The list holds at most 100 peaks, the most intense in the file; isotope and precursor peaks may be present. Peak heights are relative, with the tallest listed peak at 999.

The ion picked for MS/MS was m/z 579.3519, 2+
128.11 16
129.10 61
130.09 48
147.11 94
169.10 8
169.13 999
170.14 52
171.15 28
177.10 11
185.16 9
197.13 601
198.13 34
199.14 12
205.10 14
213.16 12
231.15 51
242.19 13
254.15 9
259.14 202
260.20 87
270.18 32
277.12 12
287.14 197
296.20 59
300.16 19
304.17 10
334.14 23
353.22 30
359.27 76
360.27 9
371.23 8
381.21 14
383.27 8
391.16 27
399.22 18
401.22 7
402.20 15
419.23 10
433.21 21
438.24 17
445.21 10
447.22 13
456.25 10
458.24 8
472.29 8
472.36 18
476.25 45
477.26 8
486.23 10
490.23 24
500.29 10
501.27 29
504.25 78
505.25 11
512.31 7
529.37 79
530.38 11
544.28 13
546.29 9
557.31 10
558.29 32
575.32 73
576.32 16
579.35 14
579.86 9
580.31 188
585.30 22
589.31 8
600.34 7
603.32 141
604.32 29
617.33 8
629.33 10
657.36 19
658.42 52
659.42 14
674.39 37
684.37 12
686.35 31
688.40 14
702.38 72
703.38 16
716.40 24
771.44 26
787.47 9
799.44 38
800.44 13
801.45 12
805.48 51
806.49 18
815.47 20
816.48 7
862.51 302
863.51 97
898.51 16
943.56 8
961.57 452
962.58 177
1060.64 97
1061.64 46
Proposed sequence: PVVGFEGLVLK 0.99
Modified residues: none; Explained intensity: 71%; Backbone bonds with an ion: 10 of 10; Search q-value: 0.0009; Protein: alpha-glucosidase (BmMal1, H9J0L9); Protein positions: 567-577; Protein's organism: Bombyx mori; Observed mass: 1156.689 Da; Termini: one end was not made by the enzyme; Stretches of unproven order: none
Peak assignments: a2 (169.13); b2 (197.13); y9 (961.57); y8 (862.51); y9 M+1 (962.58); y10 (1060.64); y8 M+1 (863.51); y1 (147.11); y2 (260.20); y5 (529.37); y3 (359.27); y1-H2O (129.10); b3 (296.20); a2 M+1 (170.14); y6 (658.42); y7 (805.48); y1-NH3 (130.09); y10 M+1 (1061.64); b8 (799.44); b2 M+1 (198.13); internal-GLV (270.18); b7 (686.35); b4 (353.22); internal-VV-CO (171.15); internal-GFEG (391.16); a8 (771.44); internal-GFE (334.14); internal-VGFE (433.21); internal-EGL (300.16); internal-EGLV (399.22); y7 M+1 (806.49); b9 (898.51); precursor++ (579.35); internal-GF (205.10); y6 M+1 (659.42); b8 M+1 (800.44); y2-H2O (242.19); internal-FEGL (447.22); internal-LV (213.16); internal-VV (199.14); internal-FE (277.12); y5 M+1 (530.38); internal-GF-CO (177.10); b5 (500.29); b6 (629.33); internal-VGF (304.17); internal-LV-CO (185.16); y7-H2O (787.47); y3 M+1 (360.27); precursor++ M+1 (579.86); y9-H2O++ (472.29); y9-H2O (943.56); internal-GLVL (383.27)

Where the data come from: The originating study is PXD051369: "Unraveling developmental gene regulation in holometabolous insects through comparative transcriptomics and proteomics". Species: Bombyx mori. Sample conditions: material: whole animal; time: pupa, day 3 post-pupation; stage: pupa. Peptides were produced with trypsin as the protease. For these measurements the instrument was Orbitrap Exploris 480 and fragmentation was done by HCD.